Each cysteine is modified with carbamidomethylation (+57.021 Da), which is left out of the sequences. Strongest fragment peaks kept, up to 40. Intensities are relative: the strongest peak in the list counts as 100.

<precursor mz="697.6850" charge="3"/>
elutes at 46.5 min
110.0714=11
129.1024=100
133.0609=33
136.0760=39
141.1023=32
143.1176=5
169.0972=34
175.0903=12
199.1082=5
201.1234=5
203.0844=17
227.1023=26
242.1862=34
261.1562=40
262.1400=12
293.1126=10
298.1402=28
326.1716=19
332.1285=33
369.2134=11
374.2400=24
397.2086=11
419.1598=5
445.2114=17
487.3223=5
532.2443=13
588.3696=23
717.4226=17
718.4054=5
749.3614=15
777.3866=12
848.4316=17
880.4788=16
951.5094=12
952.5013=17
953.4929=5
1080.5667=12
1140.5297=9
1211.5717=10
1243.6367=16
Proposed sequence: APEVSQHVYQ[Deamidated]AYETILKN
Assignment confidence: high, 99%
PTMs: deamidation on Q10; Formula: C94H143N23O31; Precursor error: +0.5 ppm; Cleavages seen: 14 of 17; Species: Homo sapiens; Observed mass: 2090.033 Da; Residues whose order the peaks leave open: A1-P2, S5-H7
Fragment annotation: 110.0714 (immonium H), 133.0609 (y1), 136.0760 (immonium Y), 141.1023 (a2), 169.0972 (b2), 199.1082 (PE-CO internal), 227.1023 (PE internal), 242.1862 (LK internal), 261.1562 (y2), 293.1126 (YQ[Deamidated] internal), 298.1402 (b3), 326.1716 (PEV internal), 369.2134 (a4), 374.2400 (y3), 397.2086 (b4), 487.3223 (y4), 588.3696 (y5), 717.4226 (y6), 749.3614 (b7), 848.4316 (b8), 880.4788 (y7), 951.5094 (y8), 1080.5667 (y9), 1140.5297 (b10), 1211.5717 (b11), 1243.6367 (y10)

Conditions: This sample is of Homo sapiens origin. These are HCD spectra.